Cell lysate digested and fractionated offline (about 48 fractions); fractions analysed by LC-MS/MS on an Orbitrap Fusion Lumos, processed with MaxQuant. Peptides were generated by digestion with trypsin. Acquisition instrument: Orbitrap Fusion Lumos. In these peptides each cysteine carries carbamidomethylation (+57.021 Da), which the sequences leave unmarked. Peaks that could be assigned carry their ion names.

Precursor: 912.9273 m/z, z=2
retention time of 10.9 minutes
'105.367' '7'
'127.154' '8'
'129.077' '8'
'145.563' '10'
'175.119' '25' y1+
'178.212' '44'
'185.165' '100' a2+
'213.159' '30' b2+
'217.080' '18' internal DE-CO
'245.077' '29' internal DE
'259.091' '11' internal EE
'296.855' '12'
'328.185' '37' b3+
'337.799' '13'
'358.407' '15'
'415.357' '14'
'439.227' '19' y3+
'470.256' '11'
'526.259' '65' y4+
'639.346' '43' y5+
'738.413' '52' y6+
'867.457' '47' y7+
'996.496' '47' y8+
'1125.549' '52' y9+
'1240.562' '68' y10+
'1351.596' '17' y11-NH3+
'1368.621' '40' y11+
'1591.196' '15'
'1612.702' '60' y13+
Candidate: VIDEQDEEEVLSTYR (confidence 0.80); or VLDEQDEEEVLSTYR (confidence 0.20)
Observed mass: 1823.840 Da